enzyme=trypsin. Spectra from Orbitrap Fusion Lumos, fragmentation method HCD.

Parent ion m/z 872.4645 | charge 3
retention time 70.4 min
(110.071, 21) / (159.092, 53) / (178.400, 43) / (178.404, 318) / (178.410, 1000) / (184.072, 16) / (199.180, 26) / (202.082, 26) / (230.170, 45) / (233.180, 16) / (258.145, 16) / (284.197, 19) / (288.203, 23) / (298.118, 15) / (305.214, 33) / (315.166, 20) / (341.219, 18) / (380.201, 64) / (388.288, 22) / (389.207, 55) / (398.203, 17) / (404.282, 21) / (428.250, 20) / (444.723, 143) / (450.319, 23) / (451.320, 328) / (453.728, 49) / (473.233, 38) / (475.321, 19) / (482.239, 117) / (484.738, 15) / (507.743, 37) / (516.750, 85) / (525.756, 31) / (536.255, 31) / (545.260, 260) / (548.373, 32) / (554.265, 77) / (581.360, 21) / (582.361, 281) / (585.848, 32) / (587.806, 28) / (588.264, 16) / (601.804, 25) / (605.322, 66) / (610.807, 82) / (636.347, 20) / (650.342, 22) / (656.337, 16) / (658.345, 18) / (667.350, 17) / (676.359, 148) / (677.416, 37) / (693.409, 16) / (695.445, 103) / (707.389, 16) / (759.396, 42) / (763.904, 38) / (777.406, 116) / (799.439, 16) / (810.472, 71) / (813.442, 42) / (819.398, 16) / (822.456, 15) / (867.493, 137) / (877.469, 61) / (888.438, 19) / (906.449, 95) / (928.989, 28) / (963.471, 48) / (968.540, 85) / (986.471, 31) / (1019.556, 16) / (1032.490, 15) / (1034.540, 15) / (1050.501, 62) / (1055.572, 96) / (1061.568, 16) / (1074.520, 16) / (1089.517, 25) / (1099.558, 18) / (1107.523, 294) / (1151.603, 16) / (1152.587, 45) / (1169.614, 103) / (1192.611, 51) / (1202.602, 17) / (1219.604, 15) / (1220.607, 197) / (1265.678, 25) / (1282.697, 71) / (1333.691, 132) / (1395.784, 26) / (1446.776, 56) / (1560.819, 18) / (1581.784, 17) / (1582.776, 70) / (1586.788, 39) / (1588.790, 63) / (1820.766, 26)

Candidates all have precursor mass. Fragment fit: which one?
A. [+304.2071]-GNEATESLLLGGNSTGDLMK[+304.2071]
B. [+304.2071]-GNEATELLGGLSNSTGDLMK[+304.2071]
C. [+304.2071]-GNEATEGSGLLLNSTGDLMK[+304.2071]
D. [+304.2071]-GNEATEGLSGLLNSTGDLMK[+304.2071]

C
Count the b and y ions that match: 14 for A, 14 for B, 21 for C and 19 for D.

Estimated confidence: 99%
Fragment ions:
184.072 → int NS-H2O
202.082 → int NS
258.145 → int SGL
284.197 → int GLL
305.214 → cleaved tag
315.166 → int LNS
341.219 → int LLN
428.250 → int LLNS
451.320 → y1
582.361 → y2
605.322 → b3
658.345 → b4-H2O
676.359 → b4
695.445 → y3
759.396 → b5-H2O
777.406 → b5
810.472 → y4
867.493 → y5
888.438 → b6-H2O
906.449 → b6
963.471 → b7
968.540 → y6
1032.490 → b8-H2O
1050.501 → b8
1055.572 → y7
1089.517 → b9-H2O
1107.523 → b9
1151.603 → y8-H2O
1152.587 → y8-NH3
1169.614 → y8
1192.611 → a10
1202.602 → b10-H2O
1220.607 → b10
1265.678 → y9-NH3
1282.697 → y9
1333.691 → b11
1395.784 → y10
1446.776 → b12
1560.819 → b13